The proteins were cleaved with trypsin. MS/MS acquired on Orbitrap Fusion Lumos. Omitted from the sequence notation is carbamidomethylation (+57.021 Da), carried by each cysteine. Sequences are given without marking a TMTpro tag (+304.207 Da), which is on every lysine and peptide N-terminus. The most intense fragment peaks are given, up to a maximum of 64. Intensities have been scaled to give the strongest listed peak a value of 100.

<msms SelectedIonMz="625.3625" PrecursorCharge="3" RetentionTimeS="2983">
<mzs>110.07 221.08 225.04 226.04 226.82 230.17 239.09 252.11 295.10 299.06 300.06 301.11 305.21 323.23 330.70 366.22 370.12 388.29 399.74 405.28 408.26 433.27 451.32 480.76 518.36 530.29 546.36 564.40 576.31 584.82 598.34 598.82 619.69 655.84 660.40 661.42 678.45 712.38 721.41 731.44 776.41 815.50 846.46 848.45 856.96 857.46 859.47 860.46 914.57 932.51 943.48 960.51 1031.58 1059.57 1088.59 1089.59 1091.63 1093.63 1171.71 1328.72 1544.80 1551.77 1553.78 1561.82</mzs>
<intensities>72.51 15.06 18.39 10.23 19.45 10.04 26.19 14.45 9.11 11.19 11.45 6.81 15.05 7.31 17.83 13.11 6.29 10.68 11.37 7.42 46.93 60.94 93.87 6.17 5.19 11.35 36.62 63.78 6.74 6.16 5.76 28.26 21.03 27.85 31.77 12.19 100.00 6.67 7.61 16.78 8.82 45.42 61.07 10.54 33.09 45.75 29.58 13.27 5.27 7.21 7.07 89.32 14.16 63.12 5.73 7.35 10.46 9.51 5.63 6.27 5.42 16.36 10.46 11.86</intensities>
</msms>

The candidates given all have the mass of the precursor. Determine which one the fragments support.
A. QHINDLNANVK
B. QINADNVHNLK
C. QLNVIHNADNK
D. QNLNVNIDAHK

QINADNVHNLK, labeled B. Ion matches (b and y): 4 for A, 18 for B, 7 for C and 5 for D.

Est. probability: 0.99
Explained peaks: imm H (110.07) | internal HN (252.11) | internal NAD (301.11) | whole tag (305.21) | y(4)-NH3(2+) (399.74) | a(1) (405.28) | y(4)(2+) (408.26) | b(1) (433.27) | y(1) (451.32) | a(2) (518.36) | b(2) (546.36) | y(2) (564.40) | b(8)(2+) (598.82) | precursor-NH3(3+) (619.69) | b(9)(2+) (655.84) | b(3) (660.40) | y(3)-NH3 (661.42) | y(3) (678.45) | b(10)(2+) (712.38) | y(10)(2+) (721.41) | b(4) (731.44) | y(4) (815.50) | b(5) (846.46) | y(5) (914.57) | a(6) (932.51) | b(6)-NH3 (943.48) | b(6) (960.51) | a(7) (1031.58) | b(7) (1059.57) | y(9) (1328.72)